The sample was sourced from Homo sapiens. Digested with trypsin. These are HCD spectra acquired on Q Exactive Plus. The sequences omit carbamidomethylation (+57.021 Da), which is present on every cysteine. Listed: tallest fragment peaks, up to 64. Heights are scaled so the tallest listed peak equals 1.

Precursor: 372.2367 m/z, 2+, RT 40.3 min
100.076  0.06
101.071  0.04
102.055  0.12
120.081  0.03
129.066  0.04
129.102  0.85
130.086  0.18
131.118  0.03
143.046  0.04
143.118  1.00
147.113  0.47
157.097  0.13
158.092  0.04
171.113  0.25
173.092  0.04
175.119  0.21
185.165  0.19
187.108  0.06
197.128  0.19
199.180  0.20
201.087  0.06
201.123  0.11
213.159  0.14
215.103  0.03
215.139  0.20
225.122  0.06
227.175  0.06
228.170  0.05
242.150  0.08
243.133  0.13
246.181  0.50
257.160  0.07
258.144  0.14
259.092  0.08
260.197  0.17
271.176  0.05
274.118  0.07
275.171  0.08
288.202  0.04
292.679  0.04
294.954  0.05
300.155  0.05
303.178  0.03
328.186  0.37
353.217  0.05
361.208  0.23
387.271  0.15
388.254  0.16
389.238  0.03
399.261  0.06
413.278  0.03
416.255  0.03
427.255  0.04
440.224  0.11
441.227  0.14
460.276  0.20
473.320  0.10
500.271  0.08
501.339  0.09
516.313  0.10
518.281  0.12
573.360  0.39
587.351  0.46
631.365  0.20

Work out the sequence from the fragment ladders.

The precursor at m/z 372.2367 with charge 2+ has a neutral mass of 742.459 Da.

y series, read from the C-terminus, starting from water plus a proton (19.018):
y1 147.113: +128.095 = K
y2 246.181: +99.068 = V
y3 361.208: +115.027 = D
y4 460.276: +99.068 = V
y5 573.360: +113.084 = L/I
Last y ion to whole peptide (MH+): 170.11 = tentatively A + V, or G + L/I, order unknown

So far the sequence reads <170.11>LVDVK, with masses in place of the unread parts. Mass does not tell L from I, so L stands for either.

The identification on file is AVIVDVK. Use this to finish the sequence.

AV weighs 170.106, for the gap of 170.11.
Total: 742.459 Da calculated, 742.459 Da from the precursor.

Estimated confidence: 0.98
Assigned peaks:
y1-H2O: 129.102
y1-NH3: 130.086
a2: 143.118
y1: 147.113
b2: 171.113
y2-H2O: 228.170
y2: 246.181
IVD internal: 328.186
y3: 361.208
VIVD internal: 427.255
y4: 460.276
y5: 573.360